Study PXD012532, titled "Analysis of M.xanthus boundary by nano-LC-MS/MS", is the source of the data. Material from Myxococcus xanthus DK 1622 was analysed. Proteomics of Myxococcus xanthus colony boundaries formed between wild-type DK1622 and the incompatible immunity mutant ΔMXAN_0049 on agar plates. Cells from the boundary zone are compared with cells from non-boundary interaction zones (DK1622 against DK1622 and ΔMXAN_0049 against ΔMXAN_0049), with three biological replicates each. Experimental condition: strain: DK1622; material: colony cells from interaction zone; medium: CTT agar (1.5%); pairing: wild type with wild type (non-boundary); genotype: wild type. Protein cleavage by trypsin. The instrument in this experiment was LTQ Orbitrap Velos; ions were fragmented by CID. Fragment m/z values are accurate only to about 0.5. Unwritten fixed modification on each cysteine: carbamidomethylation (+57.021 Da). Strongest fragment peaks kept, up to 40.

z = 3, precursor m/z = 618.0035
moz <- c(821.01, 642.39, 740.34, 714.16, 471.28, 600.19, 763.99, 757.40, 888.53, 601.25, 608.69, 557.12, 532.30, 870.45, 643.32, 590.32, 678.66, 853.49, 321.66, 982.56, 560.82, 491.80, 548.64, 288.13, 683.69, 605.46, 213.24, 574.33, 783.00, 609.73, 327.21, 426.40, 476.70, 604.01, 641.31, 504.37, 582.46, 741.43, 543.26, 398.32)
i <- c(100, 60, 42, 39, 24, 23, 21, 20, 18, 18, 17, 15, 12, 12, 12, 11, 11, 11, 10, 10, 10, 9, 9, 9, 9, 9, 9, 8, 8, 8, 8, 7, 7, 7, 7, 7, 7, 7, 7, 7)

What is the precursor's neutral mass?
1850.989 Da, from (m/z − 1.00728) × 3.

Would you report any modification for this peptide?
No, none.

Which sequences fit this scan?
* WTPQQVLELDPAWLR - highly likely

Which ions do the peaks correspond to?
{"b2 or y2": 288.13, "y9++": 557.12, "b5": 641.31, "y5": 642.39, "y5 iso1": 643.32, "b6": 740.34, "b6 iso1": 741.43, "y6": 757.40, "b13++ or y13++": 783.00, "b7": 853.49, "y7": 870.45, "b8": 982.56}

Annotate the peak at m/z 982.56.
m/z 982.56 is identified as b8, representing the first 8 residues (WTPQQVLE), charge 1+.

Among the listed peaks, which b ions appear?
b5, b6, b7 and b8.

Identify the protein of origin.
Dipeptidyl-peptidase (MXAN_2498, Q1D9F6), residues 22 to 36.